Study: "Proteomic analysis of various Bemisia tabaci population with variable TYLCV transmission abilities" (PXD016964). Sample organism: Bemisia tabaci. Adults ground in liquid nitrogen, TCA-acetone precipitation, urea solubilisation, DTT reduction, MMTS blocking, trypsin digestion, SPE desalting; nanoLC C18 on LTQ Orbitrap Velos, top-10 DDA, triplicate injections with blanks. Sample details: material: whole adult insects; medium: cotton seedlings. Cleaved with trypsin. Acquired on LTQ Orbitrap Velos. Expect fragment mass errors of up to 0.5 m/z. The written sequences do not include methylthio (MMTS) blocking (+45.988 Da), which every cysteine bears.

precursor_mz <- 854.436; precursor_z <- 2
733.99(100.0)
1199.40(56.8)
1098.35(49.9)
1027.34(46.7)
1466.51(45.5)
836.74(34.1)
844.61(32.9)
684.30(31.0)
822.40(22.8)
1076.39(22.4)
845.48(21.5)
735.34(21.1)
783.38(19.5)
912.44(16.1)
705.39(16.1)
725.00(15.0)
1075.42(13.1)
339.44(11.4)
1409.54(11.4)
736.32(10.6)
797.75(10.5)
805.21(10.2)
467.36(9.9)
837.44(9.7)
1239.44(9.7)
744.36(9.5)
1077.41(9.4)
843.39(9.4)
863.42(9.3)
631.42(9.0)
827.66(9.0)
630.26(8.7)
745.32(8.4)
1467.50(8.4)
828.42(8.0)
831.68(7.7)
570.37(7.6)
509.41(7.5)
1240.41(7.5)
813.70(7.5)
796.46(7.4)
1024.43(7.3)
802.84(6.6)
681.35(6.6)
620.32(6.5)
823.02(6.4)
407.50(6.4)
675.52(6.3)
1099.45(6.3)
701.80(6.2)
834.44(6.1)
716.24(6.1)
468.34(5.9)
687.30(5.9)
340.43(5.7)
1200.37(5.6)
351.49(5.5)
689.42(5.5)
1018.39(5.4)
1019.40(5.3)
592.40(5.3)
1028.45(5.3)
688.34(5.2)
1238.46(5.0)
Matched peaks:
| m/z | ion |
|---|---|
| 570.37 | y4 |
| 684.30 | y5 |
| 783.38 | y6 |
| 912.44 | y7 |
| 1027.34 | y8 |
| 1098.35 | y9 |
| 1199.40 | y10 |
| 1409.54 | y12 |
| 705.39 | y12 2+ |
| 1466.51 | y13 |
| 733.99 | y13 2+ |
| 797.75 | y14 2+ |
| 509.41 | b5 |
| 681.35 | b7 |
| 796.46 | b8 |
| 1024.43 | b10 |
| 592.40 | b6-H2O |
| 1028.45 | y8 isotope |
| 1099.45 | y9 isotope |
| 1200.37 | y10 isotope |
| 1467.50 | y13 isotope |
Top candidate: LQGPITADEVNYM[+15.9949]LK
Reliability: 99%
Chemical formula: C75H122N18O25S
Explained intensity: 51%
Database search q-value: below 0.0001
From protein: Glycerol-3-phosphate dehydrogenase [NAD(+)] (A0A7S5HG16)
Location: 299-313
Organism: Bemisia tabaci